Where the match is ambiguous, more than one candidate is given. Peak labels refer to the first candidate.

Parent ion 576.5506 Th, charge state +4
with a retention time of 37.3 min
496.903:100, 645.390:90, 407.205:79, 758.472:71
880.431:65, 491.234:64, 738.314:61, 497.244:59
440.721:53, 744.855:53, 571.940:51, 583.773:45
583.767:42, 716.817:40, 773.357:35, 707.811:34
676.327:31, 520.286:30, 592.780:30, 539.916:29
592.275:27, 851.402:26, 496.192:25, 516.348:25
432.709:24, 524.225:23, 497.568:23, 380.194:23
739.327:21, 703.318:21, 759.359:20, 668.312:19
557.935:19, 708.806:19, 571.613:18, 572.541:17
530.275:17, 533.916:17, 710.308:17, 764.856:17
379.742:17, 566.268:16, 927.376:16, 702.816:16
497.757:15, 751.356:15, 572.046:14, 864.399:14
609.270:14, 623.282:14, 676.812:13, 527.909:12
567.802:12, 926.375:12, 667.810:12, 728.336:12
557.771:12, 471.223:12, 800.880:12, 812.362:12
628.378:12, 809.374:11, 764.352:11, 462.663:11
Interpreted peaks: 645.390 -> y5; 758.472 -> y6; 716.817 -> b12++; 773.357 -> b13++; 707.811 -> b12-H2O++; 516.348 -> y4; 524.225 -> b4; 710.308 -> b5; 764.856 -> b13-H2O++ isotope; 379.742 -> y6++; 572.046 -> precursor-H2O++++; 609.270 -> b9++; 926.375 -> b7; 764.352 -> b13-H2O++
Best hit: HAWEWTDKYGGTILEQLKK (90%)
Chemical formula: C107H159N27O30 | Calculated monoisotopic mass: 2302.1746 Da | Bonds covered: 8 of 18 | Protein match: Valine--tRNA ligase (valS, A0ABY0LK56) | Position in protein: 113-131 | Order taken from the database: H1-E4, T6-D7, K8-Y9, G10-T12, Q16-K19

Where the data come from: Species: Flavobacterium sp. F52. Recorded for this sample: strain: DSM2064 (UW101); material: whole cells; medium: minimal A medium with glucose. Enzymatic digestion was performed using trypsin. MS instrument: Orbitrap Fusion.